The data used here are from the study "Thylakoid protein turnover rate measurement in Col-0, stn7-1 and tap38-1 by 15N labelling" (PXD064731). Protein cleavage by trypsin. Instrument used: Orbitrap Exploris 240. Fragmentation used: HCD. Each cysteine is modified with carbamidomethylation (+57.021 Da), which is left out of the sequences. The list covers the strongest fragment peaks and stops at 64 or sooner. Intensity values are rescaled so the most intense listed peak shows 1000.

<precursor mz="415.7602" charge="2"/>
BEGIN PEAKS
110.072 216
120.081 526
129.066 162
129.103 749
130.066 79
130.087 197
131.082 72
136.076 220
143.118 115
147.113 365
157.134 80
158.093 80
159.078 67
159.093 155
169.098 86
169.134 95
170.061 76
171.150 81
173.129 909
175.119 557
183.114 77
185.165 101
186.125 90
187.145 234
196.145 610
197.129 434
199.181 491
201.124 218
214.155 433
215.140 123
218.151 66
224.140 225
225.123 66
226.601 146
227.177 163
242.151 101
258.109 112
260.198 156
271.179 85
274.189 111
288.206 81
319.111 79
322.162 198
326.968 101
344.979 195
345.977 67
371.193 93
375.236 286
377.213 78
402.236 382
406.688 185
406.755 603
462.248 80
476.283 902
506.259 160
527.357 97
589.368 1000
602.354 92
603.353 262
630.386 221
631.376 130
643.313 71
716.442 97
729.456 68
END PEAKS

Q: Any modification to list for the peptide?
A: No.

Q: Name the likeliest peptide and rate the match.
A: QIITSLR - highly likely; QLITSLR - less likely

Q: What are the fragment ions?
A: 589.368 [y5], 476.283 [y4], 406.755 [parent-H2O 2+], 175.119 [y1], 214.155 [a2], 375.236 [y3], 224.140 [b2-H2O], 242.151 [b2], 271.179 [y2-NH3], 288.206 [y2], 158.093 [y1-NH3], 225.123 [b2-NH3]

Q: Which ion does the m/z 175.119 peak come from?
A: The ion y1 accounts for m/z 175.119: the last residue (R), charge 1+.

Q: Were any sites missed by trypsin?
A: The peptide contains none.

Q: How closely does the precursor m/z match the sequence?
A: Error in ppm: +4.4 (calculated m/z 415.7584).